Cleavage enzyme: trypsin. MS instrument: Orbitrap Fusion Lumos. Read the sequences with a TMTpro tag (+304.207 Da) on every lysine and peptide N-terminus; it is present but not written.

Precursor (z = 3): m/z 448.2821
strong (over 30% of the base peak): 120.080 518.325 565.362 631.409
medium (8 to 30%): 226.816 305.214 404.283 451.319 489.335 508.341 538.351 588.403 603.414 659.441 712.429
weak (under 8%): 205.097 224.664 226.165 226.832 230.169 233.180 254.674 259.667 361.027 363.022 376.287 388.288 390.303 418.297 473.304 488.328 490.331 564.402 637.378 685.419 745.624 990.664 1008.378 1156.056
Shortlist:
1) VNIFGGK [high, 99%]
Error: -1.6 ppm
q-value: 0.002
Measured neutral mass: 1341.824 Da
Residues whose order the peaks leave open: none
Fragment annotation: {"y1": 451.32, "y1²⁺": 226.17, "y2": 508.34, "y2²⁺": 254.67, "y3": 565.36, "y4": 712.43, "b1": 404.28, "b2": 518.33, "b3": 631.41, "a1": 376.29, "a2": 490.33, "a3": 603.41, "int(FG)": 205.10, "imm(F)": 120.08, "cleaved tag": 305.21}